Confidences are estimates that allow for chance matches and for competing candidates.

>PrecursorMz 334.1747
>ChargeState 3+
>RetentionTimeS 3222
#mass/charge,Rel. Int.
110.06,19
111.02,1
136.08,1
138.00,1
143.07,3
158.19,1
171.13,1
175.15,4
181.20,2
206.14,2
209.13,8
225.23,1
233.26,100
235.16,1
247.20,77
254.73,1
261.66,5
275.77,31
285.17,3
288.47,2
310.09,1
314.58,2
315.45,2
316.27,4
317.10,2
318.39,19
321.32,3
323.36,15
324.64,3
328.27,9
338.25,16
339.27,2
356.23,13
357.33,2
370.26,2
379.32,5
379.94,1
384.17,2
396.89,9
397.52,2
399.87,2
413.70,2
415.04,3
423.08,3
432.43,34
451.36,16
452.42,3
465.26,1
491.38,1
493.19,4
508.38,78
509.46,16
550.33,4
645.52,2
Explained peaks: 508.38: y4 | 247.20: b4^2+ | 432.43: y7^2+ | 275.77: b5^2+ | 110.06: immonium H | 338.25: y2 | 509.46: y4 M+1 | 451.36: y3 | 323.36: y5^2+ or b6-H2O^2+ | 356.23: b3 | 396.89: y6^2+ | 209.13: b2 | 493.19: b4 | 175.15: y1 | 550.33: b5 | 452.42: y3 M+1 | 413.70: b7^2+ | 357.33: b3 M+1
Plausible peptides:
- HAFHGLYR (very high, 99%)
PTMs: none
Theoretical neutral mass: 999.5039 Da
Explained intensity: 64%
Backbone bonds with an ion: 7 of 7
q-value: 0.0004
Source protein: Large ribosomal subunit protein uL6 (rplF, Q8A491)
Protein positions: 67-74
Taxon: Bacteroides thetaiotaomicron

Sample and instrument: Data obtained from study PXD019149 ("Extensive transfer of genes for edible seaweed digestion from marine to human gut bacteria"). Sample from Bacteroides thetaiotaomicron. Cells harvested in mid-exponential phase; soluble proteome by sonication, then SDS-PAGE with 10 gel slices and trypsin digestion; nano-UPLC C18 reversed-phase on LTQ-Orbitrap. Experimental condition: strain: 3731. The digesting enzyme was trypsin. The peptide ions were fragmented by CID; the mass spectrometer was LTQ Orbitrap Classic. The fragment scans are low resolution (about ±0.5 m/z).